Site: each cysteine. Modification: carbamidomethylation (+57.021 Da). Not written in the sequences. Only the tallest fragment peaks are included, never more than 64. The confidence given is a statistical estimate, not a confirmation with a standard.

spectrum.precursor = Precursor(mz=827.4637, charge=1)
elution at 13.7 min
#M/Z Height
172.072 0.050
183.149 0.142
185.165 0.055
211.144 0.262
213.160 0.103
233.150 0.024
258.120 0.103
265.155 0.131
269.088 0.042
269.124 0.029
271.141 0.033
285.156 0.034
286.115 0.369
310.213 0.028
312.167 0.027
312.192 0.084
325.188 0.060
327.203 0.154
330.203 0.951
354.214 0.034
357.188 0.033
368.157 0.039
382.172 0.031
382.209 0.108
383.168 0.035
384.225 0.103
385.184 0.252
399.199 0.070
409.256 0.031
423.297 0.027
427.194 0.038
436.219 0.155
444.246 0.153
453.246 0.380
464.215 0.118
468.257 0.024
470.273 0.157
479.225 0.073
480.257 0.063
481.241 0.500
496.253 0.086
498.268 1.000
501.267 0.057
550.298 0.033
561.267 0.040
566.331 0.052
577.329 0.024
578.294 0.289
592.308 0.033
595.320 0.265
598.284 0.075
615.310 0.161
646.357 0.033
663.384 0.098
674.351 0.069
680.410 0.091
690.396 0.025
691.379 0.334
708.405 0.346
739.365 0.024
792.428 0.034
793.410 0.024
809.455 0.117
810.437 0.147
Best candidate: VINGNPIT
Match confidence: 0.99
Modifications: none
Theoretical neutral mass: 826.4549 Da
Share of listed intensity explained: 75%
Backbone bonds with an ion: 6 of 7
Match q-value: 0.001
Protein match: Glyceraldehyde-3-phosphate dehydrogenase (GAPDH, P04406)
Location: 68-75
Species: Homo sapiens
Peak annotations: 172.072: int NG; 183.149: int PI-CO; 185.165: a(2); 211.144: int PI; 213.160: b(2); 233.150: y(2); 269.124: int GNP; 285.156: int ING; 286.115: int NGN; 312.192: y(3)-H2O; 325.188: int NPI; 327.203: b(3); 330.203: y(3); 382.209: int GNPI; 383.168: int NGNP; 384.225: b(4); 399.199: int INGN; 444.246: y(4); 470.273: a(5); 480.257: b(5)-H2O; 481.241: b(5)-NH3; 498.268: b(5); 501.267: y(5); 578.294: b(6)-NH3; 595.320: b(6); 598.284: y(6)-NH3; 615.310: y(6); 680.410: a(7); 690.396: b(7)-H2O; 691.379: b(7)-NH3; 708.405: b(7); 809.455: p-H2O; 810.437: p-NH3

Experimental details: The origin of the sample is Homo sapiens. Sample details: strain: A375; material: melanoma cells; genotype: wild type; extract: MHC class I immunopeptides (mild acid elution); method: Orbitrap Astral, data dependent acquisition. Protease: none. Fragmentation: HCD.